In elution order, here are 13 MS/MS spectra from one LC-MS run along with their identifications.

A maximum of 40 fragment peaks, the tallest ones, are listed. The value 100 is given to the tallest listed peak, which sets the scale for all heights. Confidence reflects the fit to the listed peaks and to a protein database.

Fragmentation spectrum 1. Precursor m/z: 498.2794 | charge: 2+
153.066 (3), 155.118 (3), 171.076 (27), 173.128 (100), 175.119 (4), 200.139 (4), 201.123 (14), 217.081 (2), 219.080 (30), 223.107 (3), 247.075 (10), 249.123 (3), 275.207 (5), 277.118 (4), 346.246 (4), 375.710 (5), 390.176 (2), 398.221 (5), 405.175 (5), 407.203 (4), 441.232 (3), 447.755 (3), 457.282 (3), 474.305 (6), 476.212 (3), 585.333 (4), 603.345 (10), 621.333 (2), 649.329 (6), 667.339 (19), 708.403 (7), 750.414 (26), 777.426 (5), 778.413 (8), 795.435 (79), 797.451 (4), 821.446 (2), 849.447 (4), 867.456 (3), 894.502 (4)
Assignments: 708.403: y5, 795.435: y6 +S, 398.221: y6(2+), 894.502: y7 +V, 447.755: y7(2+), 201.123: b2 +TV, 849.447: b7, 777.426: y6-H2O, 778.413: y6-NH3, 173.128: a2, 821.446: a7, 407.203: int(SYR)
Suggested sequence: TVSYRLEK
Confidence: 0.99
Calculated mass: 994.5447 Da
Mass error: -0.5 ppm
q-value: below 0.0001
Probable co-eluting peptide: DMFEQAKK/2 at m/z 498.74, with 247.075: b2, 275.207: y2, 346.246: y3, 474.305: y4, 603.345: y5, 750.414: y6

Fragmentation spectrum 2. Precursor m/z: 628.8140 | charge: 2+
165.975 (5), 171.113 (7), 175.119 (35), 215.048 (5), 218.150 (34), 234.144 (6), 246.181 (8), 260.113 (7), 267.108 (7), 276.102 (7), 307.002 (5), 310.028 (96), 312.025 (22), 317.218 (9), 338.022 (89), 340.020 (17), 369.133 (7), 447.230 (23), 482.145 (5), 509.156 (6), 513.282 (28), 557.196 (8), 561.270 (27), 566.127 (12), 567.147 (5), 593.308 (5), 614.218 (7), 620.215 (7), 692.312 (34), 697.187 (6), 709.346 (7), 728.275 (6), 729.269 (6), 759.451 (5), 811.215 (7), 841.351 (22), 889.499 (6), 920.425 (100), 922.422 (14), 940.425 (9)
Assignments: 218.150: y2 +AK, 317.218: y3 +V, 759.451: y7, 513.282: y9(2+) +HE, 593.308: y10(2+) +C(cam), 369.133: b3 +AC(cam)H, 728.275: b6 +ETE, 841.351: b7 +L, 940.425: b8 +V, 922.422: b8-H2O
Suggested sequence: AC(cam)HETELVVAK
Confidence: 0.90
Calculated mass: 1255.6231 Da
Mass error: -7.7 ppm
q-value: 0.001

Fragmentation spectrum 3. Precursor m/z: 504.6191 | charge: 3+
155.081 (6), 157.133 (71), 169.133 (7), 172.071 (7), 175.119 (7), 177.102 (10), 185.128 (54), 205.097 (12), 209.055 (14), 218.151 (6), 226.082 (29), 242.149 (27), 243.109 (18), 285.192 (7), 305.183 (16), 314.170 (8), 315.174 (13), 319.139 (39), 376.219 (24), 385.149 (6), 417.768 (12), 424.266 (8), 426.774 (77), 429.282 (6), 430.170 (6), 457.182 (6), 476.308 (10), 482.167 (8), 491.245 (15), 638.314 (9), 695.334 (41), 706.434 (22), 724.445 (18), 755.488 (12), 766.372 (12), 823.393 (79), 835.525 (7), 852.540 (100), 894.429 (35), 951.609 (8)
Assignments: 429.282: y4, 755.488: y7 +GIR, 852.540: y8 +P, 426.774: y8(2+), 951.609: y9 +V, 476.308: y9(2+), 243.109: b2 +NQ, 226.082: b2-NH3, 319.139: int(NGF), 424.266: int(PGIR)
Suggested sequence: NQNGFVPGIRPGKK
Confidence: 0.90
Calculated mass: 1510.8368 Da
Mass error: -0.9 ppm
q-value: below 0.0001
Probable co-eluting peptide: LAGAGFDASAK/2 at m/z 504.26, with 185.128: b2, 218.151: y2, 242.149: b3, 305.183: y3, 376.219: y4, 491.245: y5, 638.314: y6, 695.334: y7, 766.372: y8, 823.393: y9, 894.429: y10

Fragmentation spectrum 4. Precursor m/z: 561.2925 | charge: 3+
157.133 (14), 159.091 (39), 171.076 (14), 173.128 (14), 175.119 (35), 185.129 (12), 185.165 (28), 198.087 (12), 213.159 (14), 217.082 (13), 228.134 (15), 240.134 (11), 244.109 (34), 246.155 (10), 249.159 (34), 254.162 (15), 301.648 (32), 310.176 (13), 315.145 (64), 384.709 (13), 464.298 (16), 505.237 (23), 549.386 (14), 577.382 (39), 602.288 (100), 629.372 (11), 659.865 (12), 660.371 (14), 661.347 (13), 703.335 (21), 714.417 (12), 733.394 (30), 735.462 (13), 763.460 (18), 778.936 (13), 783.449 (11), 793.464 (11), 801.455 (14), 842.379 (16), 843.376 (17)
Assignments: 175.119: y1 +R, 505.237: y4 +SNE, 602.288: y5 +P, 301.648: y5(2+), 703.335: y6 +T, 733.394: y12(2+), 217.082: b2 +TD, 464.298: int(PRPI), 577.382: int(PRPIL), 763.460: int(PRPILW), 159.091: W immonium
Suggested sequence: TDPRPILWTPSNER
Confidence: 0.90
Calculated mass: 1680.8584 Da
Mass error: -1.6 ppm
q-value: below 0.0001

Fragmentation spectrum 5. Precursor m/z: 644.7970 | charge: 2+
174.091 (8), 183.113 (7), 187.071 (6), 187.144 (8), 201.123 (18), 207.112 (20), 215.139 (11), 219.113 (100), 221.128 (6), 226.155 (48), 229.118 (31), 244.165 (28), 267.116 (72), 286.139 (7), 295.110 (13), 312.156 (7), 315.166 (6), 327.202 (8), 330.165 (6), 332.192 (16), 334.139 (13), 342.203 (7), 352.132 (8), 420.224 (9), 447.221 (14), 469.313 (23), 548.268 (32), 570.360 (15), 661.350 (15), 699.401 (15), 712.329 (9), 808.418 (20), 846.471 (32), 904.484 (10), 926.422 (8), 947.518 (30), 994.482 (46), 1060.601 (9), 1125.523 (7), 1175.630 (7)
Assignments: 332.192: y3 +NAK, 447.221: y4 +D, 548.268: y5 +T, 661.350: y6 +I, 808.418: y7 +F, 994.482: y9 +GE, 1125.523: y10 +M, 295.110: b2 +YM, 352.132: b3 +G, 201.123: y2-NH3, 315.166: y3-NH3, 267.116: a2, 312.156: int(ITD-H2O), 330.165: int(ITD), 334.139: int(GEF)
Suggested sequence: YMGEFITDNAK
Confidence: 0.99
Calculated mass: 1287.5805 Da
Mass error: -0.8 ppm
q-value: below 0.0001

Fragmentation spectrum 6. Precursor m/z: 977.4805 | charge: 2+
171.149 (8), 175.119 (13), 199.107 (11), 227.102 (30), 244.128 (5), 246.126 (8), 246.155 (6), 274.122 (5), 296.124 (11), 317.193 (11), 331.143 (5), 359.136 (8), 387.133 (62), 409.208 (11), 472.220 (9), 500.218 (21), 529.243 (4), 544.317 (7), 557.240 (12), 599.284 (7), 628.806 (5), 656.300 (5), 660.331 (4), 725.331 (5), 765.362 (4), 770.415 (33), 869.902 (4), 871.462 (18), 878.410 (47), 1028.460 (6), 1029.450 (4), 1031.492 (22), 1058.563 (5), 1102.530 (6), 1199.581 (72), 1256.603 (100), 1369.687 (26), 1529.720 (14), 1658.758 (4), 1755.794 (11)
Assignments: 175.119: y1 +R, 246.155: y2 +A, 317.193: y3 +A, 544.317: y5 +NI, 770.415: y7 +PE, 871.462: y8 +T, 1031.492: y9 +C(cam), 1102.530: y10 +A, 1199.581: y11 +P, 1256.603: y12 +G, 628.806: y12(2+), 1369.687: y13 +L, 1529.720: y14 +C(cam), 765.362: y14(2+), 1658.758: y15 +E, 878.410: y16(2+) +P, 869.902: y16-NH3(2+), 171.149: a2, 199.107: int(TP), 227.102: int(PE), 246.126: int(C(cam)L-CO), 274.122: int(C(cam)L), 331.143: int(C(cam)LG), 359.136: int(C(cam)TP), 387.133: int(PEC(cam)), 500.218: int(PEC(cam)L), 557.240: int(PEC(cam)LG)
Suggested sequence: VVPEC(cam)LGPAC(cam)TPENIAAR
Confidence: 0.99
Calculated mass: 1952.9448 Da
Mass error: +0.8 ppm
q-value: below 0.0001

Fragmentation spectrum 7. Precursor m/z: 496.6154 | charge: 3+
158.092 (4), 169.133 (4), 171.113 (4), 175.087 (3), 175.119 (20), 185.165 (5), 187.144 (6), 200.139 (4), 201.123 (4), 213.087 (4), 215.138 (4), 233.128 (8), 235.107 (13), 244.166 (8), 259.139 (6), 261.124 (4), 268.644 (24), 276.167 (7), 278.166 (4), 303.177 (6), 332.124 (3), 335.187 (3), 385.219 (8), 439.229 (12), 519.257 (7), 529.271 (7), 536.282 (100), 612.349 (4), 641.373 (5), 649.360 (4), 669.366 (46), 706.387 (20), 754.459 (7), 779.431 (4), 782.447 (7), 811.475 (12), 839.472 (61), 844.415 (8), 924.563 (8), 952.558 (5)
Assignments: 175.119: y1 +R, 276.167: y2 +T, 439.229: y3 +Y, 536.282: y4 +P, 268.644: y4(2+), 649.360: y5 +I, 706.387: y6 +G, 385.219: b3 +RLD, 278.166: b5(2+) +LG, 612.349: b6 +G, 669.366: b7 +G, 335.187: b7(2+), 782.447: b8 +L, 839.472: b9 +G, 952.558: b10 +I, 158.092: y1-NH3, 259.139: y2-NH3, 519.257: y4-NH3, 641.373: a7, 754.459: a8, 811.475: a9, 924.563: a10, 171.113: int(LG), 233.128: int(PY-CO), 261.124: int(PY)
Suggested sequence: RLDLGGGLGIPYTR
Confidence: 0.99
Calculated mass: 1486.8256 Da
Mass error: -0.8 ppm
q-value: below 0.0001

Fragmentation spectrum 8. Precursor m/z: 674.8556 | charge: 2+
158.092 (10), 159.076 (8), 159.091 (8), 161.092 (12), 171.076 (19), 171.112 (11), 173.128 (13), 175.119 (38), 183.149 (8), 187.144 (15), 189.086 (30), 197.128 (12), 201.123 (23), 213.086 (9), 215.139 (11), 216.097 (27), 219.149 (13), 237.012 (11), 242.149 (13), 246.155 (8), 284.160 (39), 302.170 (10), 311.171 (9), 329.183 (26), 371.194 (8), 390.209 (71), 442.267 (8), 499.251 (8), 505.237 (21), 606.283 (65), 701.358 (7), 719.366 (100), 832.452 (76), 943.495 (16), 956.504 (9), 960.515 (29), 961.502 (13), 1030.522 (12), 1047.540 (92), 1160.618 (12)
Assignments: 175.119: y1 +R, 246.155: y2 +A, 390.209: y4 +SG, 505.237: y5 +D, 606.283: y6 +T, 719.366: y7 +L, 832.452: y8 +L, 960.515: y9 +Q, 1047.540: y10 +S, 1160.618: y11 +I, 189.086: b2 +ST, 302.170: b3 +I, 158.092: y1-NH3, 701.358: y7-H2O, 1030.522: y10-NH3, 171.076: b2-H2O, 284.160: b3-H2O, 371.194: b4-H2O, 499.251: b5-H2O, 161.092: a2, 173.128: int(IS-CO), 187.144: int(TI-CO), 197.128: int(TI-H2O), 201.123: int(IS), 215.139: int(TI), 216.097: int(SQ), 242.149: int(QL), 311.171: int(ISQ-H2O), 329.183: int(ISQ), 442.267: int(ISQL)
Suggested sequence: STISQLLTDSGAR
Confidence: 0.99
Calculated mass: 1347.6994 Da
Mass error: -2.0 ppm
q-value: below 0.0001

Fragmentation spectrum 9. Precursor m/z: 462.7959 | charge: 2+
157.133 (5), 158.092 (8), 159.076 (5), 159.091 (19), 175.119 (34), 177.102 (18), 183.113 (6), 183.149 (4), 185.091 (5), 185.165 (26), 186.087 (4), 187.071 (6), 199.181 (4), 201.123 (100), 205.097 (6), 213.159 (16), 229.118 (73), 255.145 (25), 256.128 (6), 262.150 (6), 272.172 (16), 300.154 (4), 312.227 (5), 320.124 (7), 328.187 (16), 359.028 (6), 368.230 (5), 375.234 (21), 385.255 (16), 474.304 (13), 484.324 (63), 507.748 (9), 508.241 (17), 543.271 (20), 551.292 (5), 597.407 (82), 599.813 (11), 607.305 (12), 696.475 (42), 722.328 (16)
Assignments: 175.119: y1 +R, 272.172: y2 +P, 385.255: y3 +L, 484.324: y4 +V, 597.407: y5 +I, 696.475: y6 +V, 229.118: b2 +DL, 328.187: b3 +V, 158.092: y1-NH3, 255.145: y2-NH3, 368.230: y3-NH3, 201.123: a2, 185.165: int(LV-CO), 213.159: int(LV), 312.227: int(VIV)
Suggested sequence: DLVIVLPR
Confidence: 0.99
Calculated mass: 923.5804 Da
Mass error: -3.4 ppm
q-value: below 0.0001

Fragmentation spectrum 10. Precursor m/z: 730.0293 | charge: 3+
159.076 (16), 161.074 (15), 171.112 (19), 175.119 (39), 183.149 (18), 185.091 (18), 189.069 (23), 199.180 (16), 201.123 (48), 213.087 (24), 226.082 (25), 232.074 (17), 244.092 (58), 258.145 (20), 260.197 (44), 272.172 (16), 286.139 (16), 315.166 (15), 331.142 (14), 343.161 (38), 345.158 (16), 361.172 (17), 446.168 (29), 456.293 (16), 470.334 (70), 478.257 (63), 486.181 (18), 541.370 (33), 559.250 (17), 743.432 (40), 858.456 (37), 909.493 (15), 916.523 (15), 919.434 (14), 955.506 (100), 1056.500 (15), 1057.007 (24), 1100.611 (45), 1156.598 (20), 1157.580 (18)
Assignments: 260.197: y2 +LK, 470.334: y4 +PI, 541.370: y5 +A, 743.432: y7 +SD, 858.456: y8 +D, 955.506: y9 +P, 478.257: y9(2+), 361.172: b4, 244.092: b3-H2O, 343.161: b4-H2O, 171.112: int(AV), 185.091: int(PD-CO), 201.123: int(IS), 213.087: int(PD), 232.074: int(C(cam)A), 286.139: int(AVD), 315.166: int(ISN), 331.142: int(C(cam)AV), 345.158: int(LC(cam)A), 446.168: int(C(cam)AVD), 486.181: int(PDSDA)
Suggested sequence: SSSVLC(cam)AVDISNPDSDAPILK
Confidence: 0.90
Calculated mass: 2187.0729 Da
Mass error: -3.1 ppm
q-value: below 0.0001

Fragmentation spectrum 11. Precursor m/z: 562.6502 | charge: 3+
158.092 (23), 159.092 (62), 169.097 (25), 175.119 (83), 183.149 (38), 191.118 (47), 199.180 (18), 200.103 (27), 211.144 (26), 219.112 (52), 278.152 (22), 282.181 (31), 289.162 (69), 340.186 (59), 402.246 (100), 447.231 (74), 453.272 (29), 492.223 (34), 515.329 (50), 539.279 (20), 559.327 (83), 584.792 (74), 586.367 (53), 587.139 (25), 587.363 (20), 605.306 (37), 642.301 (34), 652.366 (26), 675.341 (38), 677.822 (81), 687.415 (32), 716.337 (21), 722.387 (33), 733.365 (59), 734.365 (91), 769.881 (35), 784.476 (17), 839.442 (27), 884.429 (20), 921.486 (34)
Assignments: 278.152: y2 +MK, 559.327: y5 +PAL, 722.387: y6 +Y, 921.486: y8 +AQ, 200.103: b3 +AGA, 539.279: b6 +PLE, 652.366: b7 +L
Suggested sequence: AGAPLELIAQYPALMK
Confidence: 0.90
Calculated mass: 1684.9222 Da
Mass error: +3.9 ppm
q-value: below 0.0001

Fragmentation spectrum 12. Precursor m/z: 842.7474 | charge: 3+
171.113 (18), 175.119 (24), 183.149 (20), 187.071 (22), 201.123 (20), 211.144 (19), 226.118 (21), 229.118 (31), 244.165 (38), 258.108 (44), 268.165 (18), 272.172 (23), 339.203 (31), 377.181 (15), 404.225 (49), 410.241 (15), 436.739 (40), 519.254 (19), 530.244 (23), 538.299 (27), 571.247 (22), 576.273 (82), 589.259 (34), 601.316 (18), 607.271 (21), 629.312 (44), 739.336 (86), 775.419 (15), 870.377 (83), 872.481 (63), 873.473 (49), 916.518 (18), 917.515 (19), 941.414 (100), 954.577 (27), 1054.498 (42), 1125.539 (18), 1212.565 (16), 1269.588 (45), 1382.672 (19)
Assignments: 175.119: y1 +R, 404.225: y3 +QT, 519.254: y4 +D, 576.273: y5 +G, 739.336: y6 +Y, 870.377: y7 +M, 941.414: y8 +A, 1054.498: y9 +L, 1125.539: y10 +A, 1212.565: y11 +S, 1269.588: y12 +G, 1382.672: y13 +L, 187.071: b2 +AD, 258.108: b3 +A, 607.271: b6 +FTT, 589.259: b6-H2O, 171.113: int(LG), 183.149: int(PL-CO), 211.144: int(PL), 268.165: int(PLG), 339.203: int(PLGA), 410.241: int(PLGAA), 538.299: int(PLGAAQ)
Suggested sequence: ADAFTTPLGAAQLGSALAMYGDQTR
Confidence: 0.99
Calculated mass: 2525.2220 Da
Mass error: -0.7 ppm
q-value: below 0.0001

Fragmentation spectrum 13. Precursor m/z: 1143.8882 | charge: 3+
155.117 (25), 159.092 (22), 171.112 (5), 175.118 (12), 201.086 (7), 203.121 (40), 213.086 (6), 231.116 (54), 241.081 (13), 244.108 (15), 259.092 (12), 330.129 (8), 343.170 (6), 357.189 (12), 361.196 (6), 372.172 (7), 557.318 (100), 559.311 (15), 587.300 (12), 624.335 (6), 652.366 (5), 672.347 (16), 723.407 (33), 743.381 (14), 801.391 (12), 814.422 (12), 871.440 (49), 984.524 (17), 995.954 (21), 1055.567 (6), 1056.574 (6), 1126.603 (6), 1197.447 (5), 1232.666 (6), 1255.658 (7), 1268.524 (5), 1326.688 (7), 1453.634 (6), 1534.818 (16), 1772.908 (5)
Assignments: 175.118: y1 +R, 361.196: y2 +W, 557.318: y4 +PV, 672.347: y5 +D, 743.381: y6 +A, 814.422: y7 +A, 871.440: y8 +G, 984.524: y9 +L, 1055.567: y10 +A, 1126.603: y11 +A, 1255.658: y12 +E, 1326.688: y13 +A, 171.112: b2 +VA, 652.366: b7, 723.407: b8 +A, 201.086: int(AE), 213.086: int(PD), 159.092: W immonium, 1056.574: y10 13C
Suggested sequence: VAVGPDLAPFYSDDDSAAQALAEAALGAADPVWR
Confidence: 0.90
Calculated mass: 3428.6525 Da
Mass error: -2.8 ppm
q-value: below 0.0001

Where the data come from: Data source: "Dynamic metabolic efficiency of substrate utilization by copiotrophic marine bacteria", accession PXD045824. Organisms in this study: Alteromonas macleodii and Ruegeria pomeroyi DSS-3. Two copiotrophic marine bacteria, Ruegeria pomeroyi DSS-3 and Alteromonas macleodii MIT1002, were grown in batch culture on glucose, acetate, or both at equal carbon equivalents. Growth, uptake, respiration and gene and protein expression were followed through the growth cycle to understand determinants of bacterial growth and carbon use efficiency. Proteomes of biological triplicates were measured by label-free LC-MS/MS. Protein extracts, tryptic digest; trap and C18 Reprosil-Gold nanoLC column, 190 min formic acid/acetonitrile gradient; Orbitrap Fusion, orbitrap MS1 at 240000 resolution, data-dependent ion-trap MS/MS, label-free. Conditions of this sample: strain: DSS-3; material: cells; medium: acetate. The protease here was trypsin. Acquired on Orbitrap Fusion.